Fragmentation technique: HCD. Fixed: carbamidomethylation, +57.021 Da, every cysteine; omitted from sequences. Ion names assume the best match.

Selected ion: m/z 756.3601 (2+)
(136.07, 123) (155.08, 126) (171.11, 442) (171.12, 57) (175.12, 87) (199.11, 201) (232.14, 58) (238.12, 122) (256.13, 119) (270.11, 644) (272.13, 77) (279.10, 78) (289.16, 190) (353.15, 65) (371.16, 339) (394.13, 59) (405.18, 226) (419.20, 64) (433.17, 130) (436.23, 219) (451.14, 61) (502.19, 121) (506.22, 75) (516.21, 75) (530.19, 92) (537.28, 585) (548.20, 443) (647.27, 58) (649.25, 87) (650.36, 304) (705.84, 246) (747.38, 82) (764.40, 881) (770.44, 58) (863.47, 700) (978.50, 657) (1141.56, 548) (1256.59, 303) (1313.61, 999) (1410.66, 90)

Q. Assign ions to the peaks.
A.
imm(Y)	136.07
PG internal	155.08
a2	171.11
y1	175.12
b2	199.11
y2	232.14
b3-18	238.12
b3	256.13
PGD internal	270.11
y3-17	272.13
DY internal	279.10
y3	289.16
b4-18	353.15
b4	371.16
DYD internal	394.13
y4-17	419.20
PGDY internal	433.17
y4	436.23
GDYD internal	451.14
b5-18	516.21
y5	537.28
PGDYD internal	548.20
PGDYDV internal	647.27
b6	649.25
y6	650.36
y13^2	705.84
y7-17	747.38
y7	764.40
y8	863.47
y9	978.50
y10	1141.56
y11	1256.59
y12	1313.61
y13	1410.66

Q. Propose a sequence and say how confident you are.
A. TPGDYDVNITFGGR (99%)

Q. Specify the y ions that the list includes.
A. y1, y2, y3, y4, y5, y6, y7, y8, y9, y10, y11, y12 and y13.

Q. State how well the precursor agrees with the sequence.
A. Referenced to the computed m/z of 756.3599, the error is +0.3 ppm.